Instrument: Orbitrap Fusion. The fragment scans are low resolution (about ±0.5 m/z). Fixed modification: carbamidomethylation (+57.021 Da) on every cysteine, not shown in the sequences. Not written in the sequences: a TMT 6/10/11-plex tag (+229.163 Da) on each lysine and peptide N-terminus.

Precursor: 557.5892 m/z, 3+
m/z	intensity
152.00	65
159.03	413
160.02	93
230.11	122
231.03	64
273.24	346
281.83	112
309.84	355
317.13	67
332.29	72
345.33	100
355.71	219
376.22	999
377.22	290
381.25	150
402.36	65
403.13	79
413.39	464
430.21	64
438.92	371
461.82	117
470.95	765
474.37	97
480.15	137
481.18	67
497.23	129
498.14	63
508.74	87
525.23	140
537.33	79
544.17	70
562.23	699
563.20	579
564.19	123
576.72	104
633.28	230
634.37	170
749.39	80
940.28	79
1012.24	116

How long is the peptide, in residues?
Its length is 9 residues.

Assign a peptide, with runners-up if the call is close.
{"SYT[Phospho]M[Oxidation]DDAWK": "85%", "S[Phospho]YTM[Oxidation]DDAWK": "15%"}
The site of the modification is ambiguous.

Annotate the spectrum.
376.22 [y1]; 470.95 [b6-H3PO4 2+]; 562.23 [y2]; 413.39 [b5-H3PO4 2+]; 159.03 [immonium W]; 377.22 [y1 13C]; 633.28 [y3]; 355.71 [b4-H3PO4 2+]; 525.23 [p-H3PO4 3+]; 480.15 [b2]; 497.23 [y6-NH3 2+ or y6-H2O 2+]; 281.83 [y2 2+]; 940.28 [b6-H3PO4]; 544.17 [y2-H2O]; 317.13 [b1]

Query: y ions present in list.
y1, y2 and y3.